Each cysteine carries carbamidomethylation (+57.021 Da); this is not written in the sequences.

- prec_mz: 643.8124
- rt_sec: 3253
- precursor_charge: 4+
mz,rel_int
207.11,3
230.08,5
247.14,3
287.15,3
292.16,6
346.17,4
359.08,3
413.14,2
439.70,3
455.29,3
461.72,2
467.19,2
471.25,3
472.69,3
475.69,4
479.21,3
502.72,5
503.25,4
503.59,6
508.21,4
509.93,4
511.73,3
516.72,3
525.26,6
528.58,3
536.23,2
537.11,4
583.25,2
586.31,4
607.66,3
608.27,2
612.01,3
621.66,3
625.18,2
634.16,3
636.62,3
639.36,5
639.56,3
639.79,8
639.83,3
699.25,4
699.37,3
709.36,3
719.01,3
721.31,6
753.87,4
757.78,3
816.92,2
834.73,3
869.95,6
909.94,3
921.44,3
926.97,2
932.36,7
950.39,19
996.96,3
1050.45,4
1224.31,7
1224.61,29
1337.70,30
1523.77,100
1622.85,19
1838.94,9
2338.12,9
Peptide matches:
1. AYKDENNDVWLFRPDENYKR | 0.90
Chemical formula: C115H166N32O36
Error: +2.4 ppm
Share of listed intensity explained: 61%
Bonds covered: 9 of 19
Precursor neutral mass: 2571.220 Da
Residues the ladder does not order: A1-Y2, K3-N6, N7-D8, F12-R13, P14-D15, N17-R20
Matched peaks:
709.36,y5
921.44,y7 +PD
1224.61,y9 +FR
1337.70,y10 +L
1523.77,y11 +W
1622.85,y12 +V
2338.12,y18
721.31,b6
950.39,b8 +ND
475.69,b8++
996.96,b16++
753.87,y11-NH3++
346.17,b3-NH3
932.36,b8-H2O
467.19,b8-NH3++
516.72,b9-NH3++
639.56,p-NH3++++
230.08,ND internal
536.23,YKDE internal

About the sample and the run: Organism of origin: Flavobacterium johnsoniae. Sample conditions: medium: CYE medium. Digestion was done with trypsin. Spectra were acquired on timsTOF Pro.